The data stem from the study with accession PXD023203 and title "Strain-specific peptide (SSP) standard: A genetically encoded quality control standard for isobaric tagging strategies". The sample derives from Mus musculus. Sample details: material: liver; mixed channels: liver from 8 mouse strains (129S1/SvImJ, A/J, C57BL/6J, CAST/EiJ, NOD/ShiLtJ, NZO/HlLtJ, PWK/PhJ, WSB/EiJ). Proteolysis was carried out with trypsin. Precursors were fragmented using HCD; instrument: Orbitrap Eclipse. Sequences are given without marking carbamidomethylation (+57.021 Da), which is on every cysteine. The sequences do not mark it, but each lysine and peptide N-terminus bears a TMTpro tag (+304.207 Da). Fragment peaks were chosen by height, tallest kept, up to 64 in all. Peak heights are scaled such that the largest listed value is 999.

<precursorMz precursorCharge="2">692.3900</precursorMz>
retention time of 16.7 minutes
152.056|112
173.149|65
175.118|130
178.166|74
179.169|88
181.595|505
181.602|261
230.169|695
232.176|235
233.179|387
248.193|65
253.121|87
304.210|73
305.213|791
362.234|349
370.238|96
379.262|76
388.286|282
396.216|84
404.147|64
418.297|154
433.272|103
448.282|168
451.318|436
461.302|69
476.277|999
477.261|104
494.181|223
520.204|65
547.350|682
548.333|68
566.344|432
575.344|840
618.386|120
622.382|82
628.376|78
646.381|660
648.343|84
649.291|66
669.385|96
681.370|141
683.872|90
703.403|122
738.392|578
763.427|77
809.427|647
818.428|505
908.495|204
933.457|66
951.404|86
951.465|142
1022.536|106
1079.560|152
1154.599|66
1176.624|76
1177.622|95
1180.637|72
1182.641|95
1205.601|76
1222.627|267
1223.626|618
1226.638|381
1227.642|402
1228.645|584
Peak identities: 305.21 is tag ion, 362.23 is b1+, 396.22 is y5-H2O++, 448.28 is a2+, 451.32 is y1+, 476.28 is b2+, 547.35 is a3+, 548.33 is y2-H2O+, 566.34 is y2+, 575.34 is b3+, 618.39 is a4+, 628.38 is b4-H2O+, 646.38 is b4+, 681.37 is y3+, 683.87 is parent-NH3++, 703.40 is b5+, 738.39 is y4+, 809.43 is y5+, 818.43 is b6+, 908.50 is y6+, 933.46 is b7+, 1022.54 is y7+
Proposed peptide: GNVAGDS(fo)K
Reliability: good, 90%
Modifications: formylation on S7 | Error: +0.3 ppm | Explained intensity: 52% | Bonds covered: 7 of 7 | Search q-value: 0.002 | From protein: Elongation factor 1-alpha 1 (Eef1a1, P10126) | Position in protein: 323-330 | Taxon: Mus musculus | Precursor neutral mass: 1382.765 Da | Residues whose order the peaks leave open: none